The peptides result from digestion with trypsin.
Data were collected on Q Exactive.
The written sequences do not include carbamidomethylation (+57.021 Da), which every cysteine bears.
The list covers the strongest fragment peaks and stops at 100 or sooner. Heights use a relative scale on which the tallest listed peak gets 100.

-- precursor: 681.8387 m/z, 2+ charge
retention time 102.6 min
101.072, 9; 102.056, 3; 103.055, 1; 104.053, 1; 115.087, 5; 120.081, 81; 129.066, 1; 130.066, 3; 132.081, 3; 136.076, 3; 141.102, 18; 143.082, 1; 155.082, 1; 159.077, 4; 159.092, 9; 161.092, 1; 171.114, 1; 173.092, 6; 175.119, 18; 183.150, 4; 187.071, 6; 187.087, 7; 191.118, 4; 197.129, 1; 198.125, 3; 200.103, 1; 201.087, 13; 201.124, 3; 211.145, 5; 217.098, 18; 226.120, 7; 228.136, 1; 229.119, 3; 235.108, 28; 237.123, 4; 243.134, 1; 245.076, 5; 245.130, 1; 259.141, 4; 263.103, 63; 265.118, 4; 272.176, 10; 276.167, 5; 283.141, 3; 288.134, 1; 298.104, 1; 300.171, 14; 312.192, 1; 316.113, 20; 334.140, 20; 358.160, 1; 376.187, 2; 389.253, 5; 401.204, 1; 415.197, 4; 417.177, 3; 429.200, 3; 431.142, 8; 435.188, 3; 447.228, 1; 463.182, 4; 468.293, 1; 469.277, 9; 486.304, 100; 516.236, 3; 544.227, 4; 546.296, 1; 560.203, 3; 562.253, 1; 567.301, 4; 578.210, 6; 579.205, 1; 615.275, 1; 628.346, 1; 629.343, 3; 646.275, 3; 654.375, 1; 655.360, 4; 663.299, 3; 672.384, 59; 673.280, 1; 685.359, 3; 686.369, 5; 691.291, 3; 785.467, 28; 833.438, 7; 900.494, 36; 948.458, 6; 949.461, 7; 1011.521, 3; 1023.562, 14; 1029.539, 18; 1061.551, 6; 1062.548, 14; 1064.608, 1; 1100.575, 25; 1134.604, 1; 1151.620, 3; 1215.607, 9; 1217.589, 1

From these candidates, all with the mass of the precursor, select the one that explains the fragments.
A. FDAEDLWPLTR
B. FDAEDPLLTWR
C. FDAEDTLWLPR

Choose A, FDAEDLWPLTR. Tally of matched b and y ions: 15 for A, 10 for B and 11 for C.

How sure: 99%
Ion assignments: 102.056 [immonium E], 120.081 [immonium F], 159.077 [int(DA-CO)], 159.092 [immonium W], 173.092 [int(AE-CO)], 175.119 [y1], 183.150 [int(PL-CO)], 187.071 [int(DA)], 201.087 [int(AE)], 201.124 [int(DL-CO)], 211.145 [int(PL)], 229.119 [int(DL)], 235.108 [a2], 245.076 [int(ED)], 259.141 [y2-NH3], 263.103 [b2], 272.176 [int(LW-CO)], 276.167 [y2], 298.104 [int(DAE-H2O)], 300.171 [int(LW)], 312.192 [int(PLT)], 316.113 [int(DAE)], 334.140 [b3], 358.160 [int(EDL)], 389.253 [y3], 415.197 [int(DLW)], 429.200 [int(AEDL)], 431.142 [int(DAED)], 435.188 [a4], 463.182 [b4], 468.293 [y4-H2O], 469.277 [y4-NH3], 486.304 [y4], 560.203 [b5-H2O], 578.210 [b5], 654.375 [y5-H2O], 655.360 [y5-NH3], 663.299 [a6], 672.384 [y5], 673.280 [b6-H2O], 691.291 [b6], 785.467 [y6], 900.494 [y7], 1011.521 [y8-H2O], 1029.539 [y8], 1100.575 [y9], 1215.607 [y10]